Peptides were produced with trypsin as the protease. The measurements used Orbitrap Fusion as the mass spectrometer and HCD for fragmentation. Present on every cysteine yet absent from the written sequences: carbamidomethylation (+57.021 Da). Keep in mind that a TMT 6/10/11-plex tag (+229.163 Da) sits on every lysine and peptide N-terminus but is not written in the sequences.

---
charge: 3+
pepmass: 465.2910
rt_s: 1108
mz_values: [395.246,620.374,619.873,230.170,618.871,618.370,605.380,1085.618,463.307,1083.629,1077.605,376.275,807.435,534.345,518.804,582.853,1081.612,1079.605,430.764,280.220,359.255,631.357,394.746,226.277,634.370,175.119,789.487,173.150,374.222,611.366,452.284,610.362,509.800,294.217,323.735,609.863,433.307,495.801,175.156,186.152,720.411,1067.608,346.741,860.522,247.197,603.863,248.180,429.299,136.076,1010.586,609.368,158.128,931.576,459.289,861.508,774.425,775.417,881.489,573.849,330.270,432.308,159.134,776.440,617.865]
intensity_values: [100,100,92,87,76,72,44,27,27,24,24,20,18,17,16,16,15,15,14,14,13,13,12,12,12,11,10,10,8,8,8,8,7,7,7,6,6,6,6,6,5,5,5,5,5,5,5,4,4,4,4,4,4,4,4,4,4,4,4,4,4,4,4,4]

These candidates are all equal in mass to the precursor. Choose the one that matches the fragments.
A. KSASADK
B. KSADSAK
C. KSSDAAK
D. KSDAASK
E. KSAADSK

(D)
Ion types: b and y; matched: 6 for A, 8 for B, 5 for C, 12 for D and 7 for E.

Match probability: 99%
Fragment annotation:
ion	m/z
b3^2	395.246
cleaved tag	230.170
y4	605.380
y2	463.307
y1	376.275
y6	807.435
y3	534.345
b4^2	430.764
b3	789.487
b6^2	509.800
b1^2	294.217
y5	720.411
b4	860.522
precursor-H2O^3	459.289